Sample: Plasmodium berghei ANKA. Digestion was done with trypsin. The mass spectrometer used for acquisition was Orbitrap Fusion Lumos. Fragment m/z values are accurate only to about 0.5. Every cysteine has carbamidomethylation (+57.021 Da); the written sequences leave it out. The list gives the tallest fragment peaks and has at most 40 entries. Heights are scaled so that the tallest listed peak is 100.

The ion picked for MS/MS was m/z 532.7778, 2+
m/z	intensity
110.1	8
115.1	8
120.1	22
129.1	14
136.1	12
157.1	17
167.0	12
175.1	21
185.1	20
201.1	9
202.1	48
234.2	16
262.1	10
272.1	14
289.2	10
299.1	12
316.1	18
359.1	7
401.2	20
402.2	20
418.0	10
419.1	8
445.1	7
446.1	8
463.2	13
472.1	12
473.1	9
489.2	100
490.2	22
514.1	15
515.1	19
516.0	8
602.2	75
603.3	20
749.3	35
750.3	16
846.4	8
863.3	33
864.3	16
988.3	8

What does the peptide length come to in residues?
9 amino acid residues.

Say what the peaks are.
y1 175.1
y2 289.2
y4 489.2
y5 602.2
y6 749.3
y7 863.3
b2 202.1
b3 316.1
b4 463.2
y1-H2O 157.1
y2-NH3 272.1
y4-NH3 472.1
y7-NH3 846.4
b2-NH3 185.1
b3-NH3 299.1
b4-H2O 445.1
b4-NH3 446.1
F immonium 120.1
y4+i 490.2
y5+i 603.3
y6+i 750.3
y7+i 864.3

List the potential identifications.
SNNFISLNR [99%]

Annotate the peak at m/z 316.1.
m/z 316.1 is b3: the first 3 residues (SNN), charge 1+.

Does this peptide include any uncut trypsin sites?
The peptide contains none.

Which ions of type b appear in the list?
b2, b3 and b4.